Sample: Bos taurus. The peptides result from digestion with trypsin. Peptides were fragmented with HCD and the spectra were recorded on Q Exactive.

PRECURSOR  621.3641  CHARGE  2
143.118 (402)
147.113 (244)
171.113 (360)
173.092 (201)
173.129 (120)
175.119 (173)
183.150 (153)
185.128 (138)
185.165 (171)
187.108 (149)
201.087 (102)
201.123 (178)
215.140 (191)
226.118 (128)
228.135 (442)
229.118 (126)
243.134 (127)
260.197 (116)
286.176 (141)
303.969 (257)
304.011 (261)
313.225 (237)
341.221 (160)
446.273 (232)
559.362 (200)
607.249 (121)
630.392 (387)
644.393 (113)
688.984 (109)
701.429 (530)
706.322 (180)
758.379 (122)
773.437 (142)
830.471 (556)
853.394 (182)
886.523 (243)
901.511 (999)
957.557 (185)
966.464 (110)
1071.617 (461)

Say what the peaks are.
175.119 (y1 +R), 446.273 (y4 +SLA), 559.362 (y5 +L), 630.392 (y6 +A), 701.429 (y7 +A), 830.471 (y8 +E), 901.511 (y9 +A), 1071.617 (y11 +GL), 171.113 (b2 +AV), 228.135 (b3 +G), 341.221 (b4 +L), 143.118 (a2), 313.225 (a4), 173.092 (internal AE-CO), 173.129 (internal LS-CO), 185.128 (internal LA), 201.087 (internal AE), 201.123 (internal LS)

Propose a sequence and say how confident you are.
AVGLAEAALSLAR 99%